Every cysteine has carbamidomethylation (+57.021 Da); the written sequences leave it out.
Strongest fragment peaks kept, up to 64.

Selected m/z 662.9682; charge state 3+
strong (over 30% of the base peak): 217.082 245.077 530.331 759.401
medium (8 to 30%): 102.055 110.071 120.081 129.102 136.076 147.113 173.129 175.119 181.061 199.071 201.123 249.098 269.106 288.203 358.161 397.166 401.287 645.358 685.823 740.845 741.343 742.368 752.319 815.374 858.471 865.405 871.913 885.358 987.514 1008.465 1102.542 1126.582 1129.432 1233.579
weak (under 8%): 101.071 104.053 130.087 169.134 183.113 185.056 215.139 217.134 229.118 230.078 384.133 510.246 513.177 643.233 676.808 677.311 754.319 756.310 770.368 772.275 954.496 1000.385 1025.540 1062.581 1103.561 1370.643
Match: DELMQHMDEVNDELIR
Assignment confidence: confident, 99%
Other possibilities: none
Error: +0.2 ppm
Explained intensity: 72%
Backbone bonds with an ion: 13 of 15
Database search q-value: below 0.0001
Protein's organism: Homo sapiens
Neutral mass: 1985.883 Da
Assignments: 101.07 = Imm-Q | 102.06 = Imm-E | 104.05 = Imm-M | 110.07 = Imm-H | 175.12 = y1 | 201.12 = internal EV-28 | 217.08 = a2 | 229.12 = internal EV | 230.08 = internal ND | 245.08 = b2 | 269.11 = internal HM | 288.20 = y2 | 358.16 = b3 | 384.13 = internal HMD | 397.17 = internal MQH | 401.29 = y3 | 513.18 = internal HMDE | 530.33 = y4 | 645.36 = y5 | 677.31 = y11-17^2+ | 685.82 = y11^2+ | 740.85 = y12-18^2+ | 741.34 = y12-17^2+ | 742.37 = y6-17 | 754.32 = b6 | 759.40 = y6 | 815.37 = y13^2+ | 858.47 = y7 | 871.91 = y14^2+ | 885.36 = b7 | 987.51 = y8 | 1000.39 = b8 | 1102.54 = y9 | 1129.43 = b9 | 1233.58 = y10 | 1370.64 = y11

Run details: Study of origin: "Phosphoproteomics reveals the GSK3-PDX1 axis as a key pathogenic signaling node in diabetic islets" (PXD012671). The study's record names Homo sapiens and Mus musculus. Sample details: material: pancreatic islets. The proteins underwent trypsin digestion. Mass spectrometer: Q Exactive. Fragmentation method: HCD.